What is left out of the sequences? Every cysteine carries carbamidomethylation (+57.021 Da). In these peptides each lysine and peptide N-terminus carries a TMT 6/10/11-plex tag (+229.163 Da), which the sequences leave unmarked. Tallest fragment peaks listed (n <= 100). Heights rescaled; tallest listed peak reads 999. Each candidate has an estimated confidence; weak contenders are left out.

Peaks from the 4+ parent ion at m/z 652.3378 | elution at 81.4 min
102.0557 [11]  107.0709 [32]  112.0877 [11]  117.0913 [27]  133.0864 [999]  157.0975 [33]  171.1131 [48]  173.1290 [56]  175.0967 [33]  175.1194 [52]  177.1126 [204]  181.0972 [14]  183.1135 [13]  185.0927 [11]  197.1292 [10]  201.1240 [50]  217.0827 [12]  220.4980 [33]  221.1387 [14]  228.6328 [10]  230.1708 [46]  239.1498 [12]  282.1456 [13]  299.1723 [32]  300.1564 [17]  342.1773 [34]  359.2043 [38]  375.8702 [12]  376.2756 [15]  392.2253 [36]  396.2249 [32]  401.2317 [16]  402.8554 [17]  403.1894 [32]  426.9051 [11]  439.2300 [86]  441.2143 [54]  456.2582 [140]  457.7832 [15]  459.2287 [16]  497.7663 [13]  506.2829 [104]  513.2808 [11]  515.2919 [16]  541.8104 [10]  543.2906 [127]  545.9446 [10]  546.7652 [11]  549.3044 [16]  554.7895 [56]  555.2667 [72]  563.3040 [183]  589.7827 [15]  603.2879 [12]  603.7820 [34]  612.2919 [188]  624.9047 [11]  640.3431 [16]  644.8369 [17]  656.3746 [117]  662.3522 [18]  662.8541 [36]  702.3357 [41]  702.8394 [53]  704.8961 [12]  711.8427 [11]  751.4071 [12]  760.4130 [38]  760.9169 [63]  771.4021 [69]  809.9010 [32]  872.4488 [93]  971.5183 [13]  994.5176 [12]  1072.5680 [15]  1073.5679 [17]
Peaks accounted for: 175.1194: y1 +R, 359.2043: y3 +PS, 456.2582: y4 +P, 228.6328: y4(2+), 543.2906: y5 +S, 656.3746: y6 +I, 771.4021: y7 +D, 872.4488: y8 +T, 971.5183: y9 +V, 1072.5680: y10 +T, 441.2143: b5(2+), 555.2667: b7(2+) +ID, 612.2919: b8(2+) +N, 545.9446: b12(3+), 342.1773: y3-NH3, 439.2300: y4-NH3, 392.2253: b5-H3PO4(2+), 506.2829: b7-H3PO4(2+), 563.3040: b8-H3PO4(2+), 603.2879: b8-H2O(2+), 603.7820: b8-NH3(2+), 662.3522: b10-H3PO4(2+), 702.3357: b10-H2O(2+), 809.9010: b12-NH3(2+), 157.0975: internal SP-CO, 173.1290: internal TV-CO, 183.1135: internal TV-H2O, 185.0927: internal SP, 201.1240: internal TV, 217.0827: internal TD, 282.1456: internal SPP, 112.0877: immonium R-NH3, 230.1708: intact tag, 702.8394: b10-H2O(2+)+i, 1073.5679: y10+i
Proposed sequence: RRGS[Phospho]DIDNPTLTVTDISPPSR
How sure: secure
Mods: phosphorylation on S4; Theoretical neutral mass: 2605.3064 Da; Precursor error: +6.0 ppm; Share of listed intensity explained: 48%; Protein: Mitogen-activated protein kinase kinase kinase 2 (Map3k2, Q61083); Taxon: Mus musculus

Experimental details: Sampled organism(s): Mus musculus. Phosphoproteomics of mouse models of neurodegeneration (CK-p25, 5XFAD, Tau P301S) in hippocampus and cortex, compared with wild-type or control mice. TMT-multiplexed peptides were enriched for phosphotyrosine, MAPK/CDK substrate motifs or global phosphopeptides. Sample details: method: TMT labelled, phosphopeptide enrichment, LC-MS/MS. The sample was digested using trypsin. How were the ions fragmented? By HCD.